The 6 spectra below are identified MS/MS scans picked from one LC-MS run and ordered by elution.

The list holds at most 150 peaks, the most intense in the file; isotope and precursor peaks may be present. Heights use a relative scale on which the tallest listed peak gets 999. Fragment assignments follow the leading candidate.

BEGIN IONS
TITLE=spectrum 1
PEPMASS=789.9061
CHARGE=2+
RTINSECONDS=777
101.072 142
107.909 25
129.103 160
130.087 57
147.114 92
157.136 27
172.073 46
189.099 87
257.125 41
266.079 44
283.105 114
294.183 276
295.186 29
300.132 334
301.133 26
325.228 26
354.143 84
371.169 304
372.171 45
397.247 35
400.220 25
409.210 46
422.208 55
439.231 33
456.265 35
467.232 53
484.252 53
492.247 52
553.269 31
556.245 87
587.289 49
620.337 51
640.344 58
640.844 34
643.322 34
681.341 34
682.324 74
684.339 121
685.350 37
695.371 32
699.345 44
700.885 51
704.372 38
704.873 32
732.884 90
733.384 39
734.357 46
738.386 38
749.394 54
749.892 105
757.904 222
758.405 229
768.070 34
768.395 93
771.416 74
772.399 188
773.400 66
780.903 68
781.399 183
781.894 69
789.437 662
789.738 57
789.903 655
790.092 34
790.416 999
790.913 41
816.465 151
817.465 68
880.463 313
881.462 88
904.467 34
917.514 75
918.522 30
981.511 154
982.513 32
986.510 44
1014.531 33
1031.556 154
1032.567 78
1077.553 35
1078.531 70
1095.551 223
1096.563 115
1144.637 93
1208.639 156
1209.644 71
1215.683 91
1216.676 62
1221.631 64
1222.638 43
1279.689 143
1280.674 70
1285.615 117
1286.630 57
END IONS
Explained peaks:
147.114: y1 +K
294.183: y2 +F
409.210: y3 +D
556.245: y4 +M[Oxidation]
684.339: y5 +K
880.463: y7 +PV
981.511: y8 +T
1095.551: y9 +N
1208.639: y10 +L
1279.689: y11 +A
640.344: y11++
704.372: y12++ +Q
732.884: y13++ +G
172.073: b2 +NG
300.132: b3 +Q
371.169: b4 +A
484.252: b5 +L
699.345: b7 +NT
1285.615: b12
643.322: b12++
129.103: y1-H2O
130.087: y1-NH3
492.247: y4-CH4SO
816.465: y7-CH4SO
917.514: y8-CH4SO
1031.556: y9-CH4SO
1077.553: y9-H2O
1078.531: y9-NH3
1144.637: y10-CH4SO
1215.683: y11-CH4SO
695.371: y12-H2O++
700.885: y13-CH4SO++
283.105: b3-NH3
354.143: b4-NH3
467.232: b5-NH3
681.341: b7-H2O
682.324: b7-NH3
1221.631: b12-CH4SO
757.904: prec-CH4SO++
780.903: prec-H2O++
781.399: prec-NH3++
789.903: prec++
257.125: int. GQA
400.220: int. ALNT
587.289: int. PVKM[Oxidation]D
734.357: int. PVKM[Oxidation]DF
101.072: Imm-Q
295.186: y2 iso1
301.133: b3 iso1
372.171: b4 iso1
640.844: y11++ iso1
704.873: y12++ iso1
733.384: y13++ iso1
758.405: prec-CH4SO++ iso1
781.894: prec-NH3++ iso1
817.465: y7-CH4SO iso1
881.462: y7 iso1
918.522: y8-CH4SO iso1
982.513: y8 iso1
1032.567: y9-CH4SO iso1
1096.563: y9 iso1
1209.644: y10 iso1
1216.676: y11-CH4SO iso1
1222.638: b12-CH4SO iso1
Peptide candidates:
1) NGQALNTPVKM[Oxidation]DFK (secure)
Bond coverage: 12 of 13
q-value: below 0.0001
Species: Acididesulfobacillus acetoxydans
Order not shown by the fragments: P8-V9

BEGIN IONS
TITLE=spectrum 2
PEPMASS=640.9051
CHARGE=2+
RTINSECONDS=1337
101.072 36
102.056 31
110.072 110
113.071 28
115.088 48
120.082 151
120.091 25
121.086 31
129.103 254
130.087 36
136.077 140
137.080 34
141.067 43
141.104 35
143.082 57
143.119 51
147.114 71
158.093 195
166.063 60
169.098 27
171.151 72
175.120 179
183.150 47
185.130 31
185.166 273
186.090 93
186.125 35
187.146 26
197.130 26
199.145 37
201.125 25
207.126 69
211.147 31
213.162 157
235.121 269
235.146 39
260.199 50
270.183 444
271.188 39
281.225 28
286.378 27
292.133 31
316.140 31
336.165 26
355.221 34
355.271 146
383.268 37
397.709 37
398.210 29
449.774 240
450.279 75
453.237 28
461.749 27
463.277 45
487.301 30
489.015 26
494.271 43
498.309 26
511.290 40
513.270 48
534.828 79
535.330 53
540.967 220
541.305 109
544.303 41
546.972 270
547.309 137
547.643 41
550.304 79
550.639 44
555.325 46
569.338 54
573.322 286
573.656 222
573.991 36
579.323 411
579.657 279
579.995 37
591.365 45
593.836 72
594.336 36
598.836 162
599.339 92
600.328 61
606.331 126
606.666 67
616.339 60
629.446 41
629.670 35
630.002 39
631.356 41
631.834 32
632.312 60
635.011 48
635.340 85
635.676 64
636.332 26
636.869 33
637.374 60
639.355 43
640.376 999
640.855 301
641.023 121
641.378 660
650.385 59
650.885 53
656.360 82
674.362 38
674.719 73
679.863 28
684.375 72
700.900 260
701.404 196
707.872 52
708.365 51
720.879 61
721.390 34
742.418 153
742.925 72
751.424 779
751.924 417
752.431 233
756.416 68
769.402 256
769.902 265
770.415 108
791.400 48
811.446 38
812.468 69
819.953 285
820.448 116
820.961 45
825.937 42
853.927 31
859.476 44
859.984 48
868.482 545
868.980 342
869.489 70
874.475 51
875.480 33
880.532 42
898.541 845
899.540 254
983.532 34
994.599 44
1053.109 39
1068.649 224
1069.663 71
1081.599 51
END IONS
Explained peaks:
147.114: y1 +K
260.199: y2 +I
629.446: y5 +KIQ
898.541: y8 +PGD
449.774: y8++
1068.649: y10 +GL
534.828: y10++
591.365: y11++ +I
213.162: b2 +VI
270.183: b3 +G
383.268: b4 +L
129.103: y1-H2O
130.087: y1-NH3
880.532: y8-H2O
994.599: y9-NH3
185.166: a2
355.271: a4
511.290: int. PGDKI
639.355: int. PGDKIQ
101.072: Imm-Q
271.188: b3 iso1
450.279: y8++ iso1
535.330: y10++ iso1
899.540: y8 iso1
Peptide candidates:
1) VIGLPGDKIQIK (secure)
Bond coverage: 7 of 11
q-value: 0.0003
Species: Acididesulfobacillus acetoxydans
Order not shown by the fragments: P5-D7, K8-Q10
Probably co-isolated: ARDLVEKPLPEDAPPDRLAIMGR/4 at m/z 640.60, with y1 175.120, y5 547.309, b5 555.325, b6 684.375, b7 812.468

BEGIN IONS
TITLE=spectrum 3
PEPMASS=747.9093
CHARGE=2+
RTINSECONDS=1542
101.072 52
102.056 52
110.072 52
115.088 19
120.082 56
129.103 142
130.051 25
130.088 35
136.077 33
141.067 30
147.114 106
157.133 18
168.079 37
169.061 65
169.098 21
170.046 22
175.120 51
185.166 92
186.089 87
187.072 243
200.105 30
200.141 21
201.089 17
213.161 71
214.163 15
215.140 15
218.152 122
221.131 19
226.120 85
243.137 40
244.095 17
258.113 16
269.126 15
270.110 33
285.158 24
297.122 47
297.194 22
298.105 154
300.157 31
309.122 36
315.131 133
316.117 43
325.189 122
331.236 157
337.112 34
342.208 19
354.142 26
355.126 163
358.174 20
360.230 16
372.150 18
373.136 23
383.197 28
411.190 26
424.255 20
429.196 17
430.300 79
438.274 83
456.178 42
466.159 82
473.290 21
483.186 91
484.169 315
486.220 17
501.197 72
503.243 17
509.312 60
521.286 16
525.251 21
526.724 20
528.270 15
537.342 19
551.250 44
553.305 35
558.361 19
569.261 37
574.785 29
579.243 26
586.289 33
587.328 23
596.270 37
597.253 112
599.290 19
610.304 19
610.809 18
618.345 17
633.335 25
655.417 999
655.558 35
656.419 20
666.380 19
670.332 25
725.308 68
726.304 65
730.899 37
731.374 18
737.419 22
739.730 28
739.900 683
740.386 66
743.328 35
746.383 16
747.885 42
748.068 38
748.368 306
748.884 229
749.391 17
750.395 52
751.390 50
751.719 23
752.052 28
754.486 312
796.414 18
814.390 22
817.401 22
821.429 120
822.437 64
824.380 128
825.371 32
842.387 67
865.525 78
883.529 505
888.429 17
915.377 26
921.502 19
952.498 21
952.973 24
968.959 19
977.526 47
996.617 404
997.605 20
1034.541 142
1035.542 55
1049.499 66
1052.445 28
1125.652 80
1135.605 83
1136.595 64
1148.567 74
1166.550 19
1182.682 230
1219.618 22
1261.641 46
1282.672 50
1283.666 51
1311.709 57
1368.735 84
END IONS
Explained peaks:
175.120: y1 +R
473.290: y4 +QAV
587.328: y5 +N
750.395: y6 +Y
821.429: y7 +A
977.526: y9 +GV
1034.541: y10 +G
1135.605: y11 +T
1282.672: y12 +F
213.161: b2 +LV
360.230: b3 +F
185.166: a2
101.072: Imm-Q
120.082: Imm-F
136.077: Imm-Y
214.163: b2 iso1
822.437: y7 iso1
1035.542: y10 iso1
1283.666: y12 iso1
Peptide candidates:
1) LVFTGGVAYNQAVR (probable)
Bond coverage: 9 of 13
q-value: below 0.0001
Species: Acididesulfobacillus acetoxydans
Order not shown by the fragments: L1-V2, G6-V7, Q11-V13
Probably co-isolated: QGEGEIEVPQVLAK/2 at m/z 748.91, with y1 147.114, b2 186.089, y2 218.152, b3 315.131, y3 331.236, b5 501.197, y5 558.361, y6 655.417, b7 743.328, y7 754.486, y8 883.529, y9 996.617, y10 1125.652, y11 1182.682

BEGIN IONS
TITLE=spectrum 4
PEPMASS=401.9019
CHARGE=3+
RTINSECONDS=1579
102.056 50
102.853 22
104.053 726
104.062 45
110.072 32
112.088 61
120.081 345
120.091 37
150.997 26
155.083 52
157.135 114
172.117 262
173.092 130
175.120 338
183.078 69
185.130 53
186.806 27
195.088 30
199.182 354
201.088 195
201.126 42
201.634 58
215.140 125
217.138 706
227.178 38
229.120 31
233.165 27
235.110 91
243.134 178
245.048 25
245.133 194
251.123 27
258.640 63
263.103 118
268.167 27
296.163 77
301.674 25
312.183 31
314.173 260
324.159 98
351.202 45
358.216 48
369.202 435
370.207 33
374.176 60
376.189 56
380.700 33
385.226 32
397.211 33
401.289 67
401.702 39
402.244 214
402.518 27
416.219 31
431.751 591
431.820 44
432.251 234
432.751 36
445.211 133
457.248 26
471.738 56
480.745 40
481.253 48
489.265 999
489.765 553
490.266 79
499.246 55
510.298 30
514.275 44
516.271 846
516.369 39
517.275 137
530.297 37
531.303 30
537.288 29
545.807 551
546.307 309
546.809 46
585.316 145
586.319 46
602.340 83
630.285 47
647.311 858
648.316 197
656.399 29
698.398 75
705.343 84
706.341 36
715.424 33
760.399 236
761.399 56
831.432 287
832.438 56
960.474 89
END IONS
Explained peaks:
175.120: y1 +R
201.634: y3++ +AR
602.340: y5 +AE
301.674: y5++
715.424: y6 +L
358.216: y6++
431.751: y7++ +F
545.807: y9++ +ID
227.178: b2 +II
514.275: y4-NH3
585.316: y5-NH3
698.398: y6-NH3
537.288: y9-NH3++
199.182: a2
296.163: int. LAE-H2O
314.173: int. LAE
376.189: int. IDF
102.056: Imm-E
112.088: Imm-R-NH3
120.081: Imm-F
432.251: y7++ iso1
432.751: y7++ iso2
546.307: y9++ iso1
546.809: y9++ iso2
586.319: y5-NH3 iso1
Peptide candidates:
1) IIDFLAEARR (secure)
Bond coverage: 7 of 9
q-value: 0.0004
Species: Acididesulfobacillus acetoxydans
Order not shown by the fragments: A6-E7, A8-R9
Probably co-isolated: MLEAIMFGHR/3 at m/z 402.21, with b2 245.133, y3 369.202, b3 374.176, b4 445.211, y4 516.271, y5 647.311, y6 760.399, y7 831.432, y8 960.474

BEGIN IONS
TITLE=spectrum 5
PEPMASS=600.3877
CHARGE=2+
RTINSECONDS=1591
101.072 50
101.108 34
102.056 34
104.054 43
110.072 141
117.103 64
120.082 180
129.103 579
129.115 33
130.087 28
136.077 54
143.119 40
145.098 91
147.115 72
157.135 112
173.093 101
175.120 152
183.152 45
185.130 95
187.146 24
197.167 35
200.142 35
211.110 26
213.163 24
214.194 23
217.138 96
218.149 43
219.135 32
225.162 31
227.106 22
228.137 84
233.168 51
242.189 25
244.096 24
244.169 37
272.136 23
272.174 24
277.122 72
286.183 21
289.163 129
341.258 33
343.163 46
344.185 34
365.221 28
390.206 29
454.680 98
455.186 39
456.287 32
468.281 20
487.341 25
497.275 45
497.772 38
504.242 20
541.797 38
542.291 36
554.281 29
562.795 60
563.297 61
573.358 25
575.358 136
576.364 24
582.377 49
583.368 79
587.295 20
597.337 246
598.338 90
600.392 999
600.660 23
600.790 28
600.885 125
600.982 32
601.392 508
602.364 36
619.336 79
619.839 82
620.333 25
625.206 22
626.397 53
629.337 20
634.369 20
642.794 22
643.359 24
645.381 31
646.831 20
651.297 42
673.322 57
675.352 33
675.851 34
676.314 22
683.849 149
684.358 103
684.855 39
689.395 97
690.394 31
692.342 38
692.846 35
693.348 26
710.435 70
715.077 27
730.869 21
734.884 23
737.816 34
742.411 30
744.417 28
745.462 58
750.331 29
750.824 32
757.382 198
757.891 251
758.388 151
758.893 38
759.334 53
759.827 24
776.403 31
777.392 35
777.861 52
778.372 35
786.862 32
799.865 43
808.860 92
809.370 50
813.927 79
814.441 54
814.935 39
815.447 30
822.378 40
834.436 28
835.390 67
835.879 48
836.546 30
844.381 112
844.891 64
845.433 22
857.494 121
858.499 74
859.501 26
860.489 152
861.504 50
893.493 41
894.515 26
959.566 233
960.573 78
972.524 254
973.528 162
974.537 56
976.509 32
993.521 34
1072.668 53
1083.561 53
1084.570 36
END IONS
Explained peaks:
147.115: y1 +K
218.149: y2 +A
365.221: y3 +F
575.358: y5 +PL
745.462: y7 +GL
242.189: b2 +KI
341.258: b3 +V
129.103: y1-H2O
130.087: y1-NH3
200.142: y2-H2O
225.162: b2-NH3
101.108: a1
214.194: a2
120.082: Imm-F
576.364: y5 iso1
Peptide candidates:
1) KIVNGLPLFAK (probable)
Bond coverage: 7 of 10
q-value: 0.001
Species: Acididesulfobacillus acetoxydans
Order not shown by the fragments: K1-I2, G5-L6, P7-L8

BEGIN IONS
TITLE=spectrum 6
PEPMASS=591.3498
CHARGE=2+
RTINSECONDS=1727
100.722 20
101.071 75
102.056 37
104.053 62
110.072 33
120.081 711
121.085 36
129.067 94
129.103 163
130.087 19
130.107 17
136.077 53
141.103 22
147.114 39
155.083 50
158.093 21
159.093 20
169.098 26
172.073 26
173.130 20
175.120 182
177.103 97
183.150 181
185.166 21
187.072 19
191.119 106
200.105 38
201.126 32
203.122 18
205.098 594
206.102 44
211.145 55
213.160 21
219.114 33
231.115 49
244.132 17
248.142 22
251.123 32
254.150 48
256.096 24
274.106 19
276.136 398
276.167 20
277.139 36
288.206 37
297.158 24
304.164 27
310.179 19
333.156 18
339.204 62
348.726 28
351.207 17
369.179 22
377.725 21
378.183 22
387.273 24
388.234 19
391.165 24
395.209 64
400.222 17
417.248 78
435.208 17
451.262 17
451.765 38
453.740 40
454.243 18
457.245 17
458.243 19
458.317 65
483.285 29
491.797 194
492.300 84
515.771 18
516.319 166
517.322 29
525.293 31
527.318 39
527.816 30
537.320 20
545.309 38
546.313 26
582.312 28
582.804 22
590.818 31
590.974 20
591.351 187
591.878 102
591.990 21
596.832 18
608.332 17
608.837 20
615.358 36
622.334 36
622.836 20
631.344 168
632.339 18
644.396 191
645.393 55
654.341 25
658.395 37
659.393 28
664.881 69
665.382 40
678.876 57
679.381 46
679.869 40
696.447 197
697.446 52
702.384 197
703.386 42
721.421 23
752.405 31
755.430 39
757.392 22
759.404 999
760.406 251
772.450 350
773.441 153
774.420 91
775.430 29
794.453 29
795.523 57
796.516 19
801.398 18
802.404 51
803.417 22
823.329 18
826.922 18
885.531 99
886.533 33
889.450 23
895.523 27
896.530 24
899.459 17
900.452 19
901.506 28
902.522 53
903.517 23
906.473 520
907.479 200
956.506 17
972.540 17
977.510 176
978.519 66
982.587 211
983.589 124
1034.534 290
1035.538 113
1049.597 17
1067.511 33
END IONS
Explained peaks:
175.120: y1 +R
288.206: y2 +I
387.273: y3 +V
458.317: y4 +A
644.396: y5 +W
772.450: y6 +Q
885.531: y7 +I
982.587: y8 +P
491.797: y8++
527.318: y9++ +A
129.067: b2 +GA
200.105: b3 +A
297.158: b4 +P
158.093: y1-NH3
755.430: y6-NH3
483.285: y8-NH3++
101.071: a2
591.351: prec++
159.093: Imm-W
492.300: y8++ iso1
527.816: y9++ iso1
886.533: y7 iso1
983.589: y8 iso1
Peptide candidates:
1) GAAPIQWAVIR (secure)
Bond coverage: 9 of 10
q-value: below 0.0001
Species: Acididesulfobacillus acetoxydans
Order not shown by the fragments: G1-A2
Probably co-isolated: FGAFGADVLER/2 at m/z 591.31, with b2 205.098, b3 276.136, y2 304.164, y3 417.248, y4 516.319, y5 631.344, y6 702.384, y7 759.404, y8 906.473, y9 977.510, y10 1034.534

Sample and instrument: Derived from Acididesulfobacillus acetoxydans. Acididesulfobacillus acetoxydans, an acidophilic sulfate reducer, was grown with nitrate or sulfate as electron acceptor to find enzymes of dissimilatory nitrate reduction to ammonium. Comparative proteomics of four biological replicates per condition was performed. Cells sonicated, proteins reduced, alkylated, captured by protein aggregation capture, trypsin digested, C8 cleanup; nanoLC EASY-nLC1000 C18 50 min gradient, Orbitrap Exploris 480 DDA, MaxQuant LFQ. Recorded for this sample: strain: DSM 29876; material: cells; medium: anoxic basal medium with glycerol and yeast extract; time: mid-exponential phase; treatment: nitrate as electron acceptor (20 mM nitrate). Protein digestion was performed with trypsin. The peptide ions were fragmented by HCD; the mass spectrometer was Orbitrap Exploris 480.